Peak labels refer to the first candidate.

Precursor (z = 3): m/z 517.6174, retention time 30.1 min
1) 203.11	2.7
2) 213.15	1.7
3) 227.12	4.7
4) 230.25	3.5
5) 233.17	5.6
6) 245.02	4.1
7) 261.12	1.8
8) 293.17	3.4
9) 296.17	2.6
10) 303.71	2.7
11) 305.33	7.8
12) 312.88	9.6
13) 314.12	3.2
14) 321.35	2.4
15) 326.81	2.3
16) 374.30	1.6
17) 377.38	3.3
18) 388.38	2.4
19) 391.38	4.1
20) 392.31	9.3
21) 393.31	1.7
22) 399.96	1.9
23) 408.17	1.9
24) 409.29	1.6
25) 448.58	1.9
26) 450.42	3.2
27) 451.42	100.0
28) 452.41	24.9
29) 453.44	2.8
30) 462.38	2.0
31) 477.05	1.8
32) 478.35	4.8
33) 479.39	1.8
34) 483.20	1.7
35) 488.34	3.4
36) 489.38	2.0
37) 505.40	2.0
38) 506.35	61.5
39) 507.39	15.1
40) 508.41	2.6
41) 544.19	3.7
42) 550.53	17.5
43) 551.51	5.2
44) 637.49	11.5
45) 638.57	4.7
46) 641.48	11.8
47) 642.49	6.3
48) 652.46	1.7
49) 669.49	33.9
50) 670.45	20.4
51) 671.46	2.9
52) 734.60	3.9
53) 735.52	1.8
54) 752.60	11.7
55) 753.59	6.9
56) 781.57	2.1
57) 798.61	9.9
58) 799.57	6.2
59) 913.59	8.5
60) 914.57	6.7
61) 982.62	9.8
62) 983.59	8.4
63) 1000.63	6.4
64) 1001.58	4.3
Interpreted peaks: 451.42 is y1 +K(tmtpro) | 637.49 is y3 +VS | 752.60 is y4 +D | 506.35 is y6^2 +ME | 550.53 is y7^2 +S | 638.57 is y3 M+1 | 753.59 is y4 M+1
Best candidate: (tmtpro)-FSMEDVSK(tmtpro)
Confidence in the match: 0.98
PTMs: a TMTpro tag on the N-terminus and a TMTpro tag on K8; Elemental formula: C56[13C]14H113N11[15N]4O21S; Source protein: Cyclin-dependent kinase 18 (CDK18, Q07002); Species: Homo sapiens

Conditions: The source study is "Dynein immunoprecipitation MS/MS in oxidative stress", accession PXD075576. Organism(s): Homo sapiens. The study examines how oxidative stress triggers dynein-driven perinuclear clustering of organelles and whether this changes dynein's protein interactions. Dynein was immunoprecipitated from human cells under oxidative stress and control conditions, and co-precipitated proteins were quantified by TMT multiplexing. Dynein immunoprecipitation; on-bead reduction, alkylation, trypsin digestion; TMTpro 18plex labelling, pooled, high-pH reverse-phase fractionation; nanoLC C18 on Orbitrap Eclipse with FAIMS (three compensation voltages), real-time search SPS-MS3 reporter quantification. Protease for the digest: trypsin. The instrument was Orbitrap Eclipse, and the fragmentation method was HCD. MS2 resolution: low (0.5 m/z tolerance).